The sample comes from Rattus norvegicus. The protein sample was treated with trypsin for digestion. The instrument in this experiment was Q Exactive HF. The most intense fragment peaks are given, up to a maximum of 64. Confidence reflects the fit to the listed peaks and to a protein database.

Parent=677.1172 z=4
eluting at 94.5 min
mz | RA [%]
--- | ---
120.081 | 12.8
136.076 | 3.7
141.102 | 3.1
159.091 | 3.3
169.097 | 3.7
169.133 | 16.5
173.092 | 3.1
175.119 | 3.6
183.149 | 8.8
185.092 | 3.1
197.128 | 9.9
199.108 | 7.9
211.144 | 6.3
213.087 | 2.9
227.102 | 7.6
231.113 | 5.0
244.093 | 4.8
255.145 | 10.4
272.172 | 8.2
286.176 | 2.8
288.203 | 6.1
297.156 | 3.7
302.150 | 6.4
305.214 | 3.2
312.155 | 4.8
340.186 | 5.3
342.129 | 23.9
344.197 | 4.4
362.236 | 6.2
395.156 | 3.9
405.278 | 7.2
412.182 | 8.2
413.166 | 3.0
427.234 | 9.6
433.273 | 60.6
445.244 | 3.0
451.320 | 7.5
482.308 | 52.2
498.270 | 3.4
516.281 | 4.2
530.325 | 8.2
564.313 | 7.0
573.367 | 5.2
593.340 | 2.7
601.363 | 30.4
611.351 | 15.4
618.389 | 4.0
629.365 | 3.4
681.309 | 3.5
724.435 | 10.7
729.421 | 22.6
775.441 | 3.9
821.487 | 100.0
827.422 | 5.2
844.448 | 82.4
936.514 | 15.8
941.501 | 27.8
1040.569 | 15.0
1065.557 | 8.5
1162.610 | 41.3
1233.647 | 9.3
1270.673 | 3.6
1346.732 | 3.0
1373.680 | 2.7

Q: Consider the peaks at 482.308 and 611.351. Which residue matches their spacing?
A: Observed 129.043, residue mass 129.043, matched to glutamate (E).

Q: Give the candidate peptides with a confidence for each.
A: [TMTpro]-GAPAQDPVFTALAPEDPLEPLPR - confident

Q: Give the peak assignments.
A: y1 = 175.119 | y2 = 272.172 | y4 = 482.308 | y5 = 611.351 | y6 = 724.435 | y7 = 821.487 | y8 = 936.514 | y9 = 1065.557 | y10 = 1162.610 | y11 = 1233.647 | y12 = 1346.732 | b1 = 362.236 | b2 = 433.273 | b3 = 530.325 | b4 = 601.363 | b5 = 729.421 | b6 = 844.448 | b7 = 941.501 | b8 = 1040.569 | y2-NH3 = 255.145 | y5-H2O = 593.340 | b6-NH3 = 827.422 | b10-H2O = 1270.673 | a2 = 405.278 | a4 = 573.367 | internal-AP-CO = 141.102 | internal-AP = 169.097 | internal-PV-CO = 169.133 | internal-TA = 173.092 | internal-PL-CO = 183.149 | internal-DP-CO = 185.092 | internal-PV = 197.128 | internal-PE-CO = 199.108 | internal-PL = 211.144 | internal-DP = 213.087 | internal-PE = 227.102 | internal-QD = 244.093 | internal-TAL = 286.176 | internal-PAQ = 297.156 | internal-DPV = 312.155 | internal-PLE = 340.186 | internal-PED = 342.129 | internal-PVF = 344.197 | internal-PAQD = 412.182 | internal-APED = 413.166 | internal-PVFT = 445.244 | internal-PVFTA = 516.281 | internal-PVFTAL = 629.365 | internal-PEDPLE = 681.309 | immonium F = 120.081 | cleaved tag = 305.214

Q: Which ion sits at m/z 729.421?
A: At m/z 729.421 the ion is b5, which denotes the first 5 residues (GAPAQ), charge 1+.

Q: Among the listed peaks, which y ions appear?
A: y1, y2, y4, y5, y6, y7, y8, y9, y10, y11 and y12.

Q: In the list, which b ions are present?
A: b1, b2, b3, b4, b5, b6, b7 and b8.

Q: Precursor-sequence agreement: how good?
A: From the calculated m/z, 677.1172, an error of 0.0 ppm follows.